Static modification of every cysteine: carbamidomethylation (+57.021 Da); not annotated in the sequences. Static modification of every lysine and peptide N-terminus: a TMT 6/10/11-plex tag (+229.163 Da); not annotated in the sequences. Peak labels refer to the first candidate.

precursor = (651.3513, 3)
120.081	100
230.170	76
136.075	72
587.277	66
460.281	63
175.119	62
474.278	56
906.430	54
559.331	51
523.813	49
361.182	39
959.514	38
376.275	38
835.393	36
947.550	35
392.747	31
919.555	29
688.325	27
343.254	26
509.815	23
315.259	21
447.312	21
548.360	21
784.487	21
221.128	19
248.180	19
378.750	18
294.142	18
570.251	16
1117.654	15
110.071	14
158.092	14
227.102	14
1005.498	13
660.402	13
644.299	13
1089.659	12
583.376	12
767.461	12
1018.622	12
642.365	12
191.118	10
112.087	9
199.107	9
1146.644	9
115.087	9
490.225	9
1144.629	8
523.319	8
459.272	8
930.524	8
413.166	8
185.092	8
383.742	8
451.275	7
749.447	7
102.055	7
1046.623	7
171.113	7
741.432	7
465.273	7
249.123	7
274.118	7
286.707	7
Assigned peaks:
mz,ion
175.12,y1 +R
361.18,y3 +GE
490.23,y4 +E
587.28,y5 +P
294.14,y5++
688.33,y6 +T
835.39,y7 +F
906.43,y8 +A
1005.50,y9 +V
784.49,b5
392.75,b5++
947.55,b6 +Y
474.28,b6++
1046.62,b7 +V
523.81,b7++
1117.65,b8 +A
559.33,b8++
158.09,y1-NH3
570.25,y5-NH3
583.38,b3-NH3
767.46,b5-NH3
383.74,b5-H2O++
930.52,b6-NH3
465.27,b6-H2O++
919.56,a6
1018.62,a7
1089.66,a8
171.11,internal-VA
185.09,internal-PS
199.11,internal-TP
221.13,internal-FT-CO
227.10,internal-PE
249.12,internal-FT
413.17,internal-PEGE
102.06,imm E
112.09,imm R-NH3
120.08,imm F
136.08,imm Y
230.17,tag ion
Best candidate: RITPSYVAFTPEGER 0.98
Modifications: only the fixed ones
Calculated monoisotopic mass: 1951.0366 Da
Share of listed intensity explained: 71%
Bond coverage: 9 of 14
Species: Mus musculus
Measured neutral mass: 1951.032 Da
Stretches of unproven order: R1-S5, G13-E14

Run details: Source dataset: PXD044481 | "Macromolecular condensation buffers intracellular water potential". Organism(s): Mus musculus. Sample conditions: material: primary lung fibroblasts; tmt channels: control, hypoosmotic, hyperosmotic, low temperature, high temperature (duplicates) mixed in one run. enzyme=trypsin. Mass spectrometer: Q Exactive. Fragmentation method: HCD.